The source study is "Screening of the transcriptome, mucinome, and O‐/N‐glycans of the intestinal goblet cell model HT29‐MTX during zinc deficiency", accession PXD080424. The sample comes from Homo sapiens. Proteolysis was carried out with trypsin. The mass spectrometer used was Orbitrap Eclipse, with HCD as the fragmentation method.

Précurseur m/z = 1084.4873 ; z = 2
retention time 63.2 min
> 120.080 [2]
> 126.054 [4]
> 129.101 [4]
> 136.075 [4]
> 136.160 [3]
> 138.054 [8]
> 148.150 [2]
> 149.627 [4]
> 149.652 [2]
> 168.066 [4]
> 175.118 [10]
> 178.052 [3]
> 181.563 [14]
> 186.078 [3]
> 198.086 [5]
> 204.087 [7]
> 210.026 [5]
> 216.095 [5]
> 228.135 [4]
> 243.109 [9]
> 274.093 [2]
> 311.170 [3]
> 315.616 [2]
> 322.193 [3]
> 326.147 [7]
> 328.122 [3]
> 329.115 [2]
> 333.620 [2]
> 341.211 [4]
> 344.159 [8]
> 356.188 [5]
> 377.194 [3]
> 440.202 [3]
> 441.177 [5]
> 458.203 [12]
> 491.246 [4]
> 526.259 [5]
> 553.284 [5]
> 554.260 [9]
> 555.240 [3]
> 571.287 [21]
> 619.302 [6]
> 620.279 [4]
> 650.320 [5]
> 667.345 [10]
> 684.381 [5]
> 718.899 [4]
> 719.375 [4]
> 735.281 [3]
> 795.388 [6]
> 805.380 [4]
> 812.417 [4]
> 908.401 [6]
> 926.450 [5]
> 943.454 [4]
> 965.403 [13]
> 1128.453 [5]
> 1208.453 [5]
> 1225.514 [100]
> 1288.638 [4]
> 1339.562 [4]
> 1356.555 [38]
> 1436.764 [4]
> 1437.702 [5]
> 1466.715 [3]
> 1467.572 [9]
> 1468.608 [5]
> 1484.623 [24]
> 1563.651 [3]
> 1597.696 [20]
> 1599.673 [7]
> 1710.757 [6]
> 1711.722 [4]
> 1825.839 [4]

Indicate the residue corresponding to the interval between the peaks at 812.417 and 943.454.
The interval measures 131.037 and matches methionine (M), residue mass 131.040.

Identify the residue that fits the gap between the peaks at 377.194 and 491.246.
A gap of 114.052 fits asparagine (N), residue mass 114.043.

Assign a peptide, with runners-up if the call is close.
NTQNLLQMPYGCGEQNMAR (very high, 99%)

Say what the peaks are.
m/z 136.075: imm Y
m/z 175.118: y1
m/z 198.086: b2-18
m/z 216.095: b2
m/z 228.135: int(NL)
m/z 243.109: int(QN)
m/z 326.147: b3-18
m/z 344.159: b3
m/z 377.194: y3
m/z 441.177: b4-17
m/z 458.203: b4
m/z 491.246: y4
m/z 553.284: b5-18
m/z 554.260: b5-17
m/z 571.287: b5
m/z 619.302: y5
m/z 667.345: b6-17
m/z 795.388: b7-17
m/z 812.417: b7
m/z 926.450: b8-17
m/z 943.454: b8
m/z 965.403: y9
m/z 1128.453: y10
m/z 1225.514: y11
m/z 1356.555: y12
m/z 1467.572: y13-17
m/z 1484.623: y13
m/z 1597.696: y14
m/z 1710.757: y15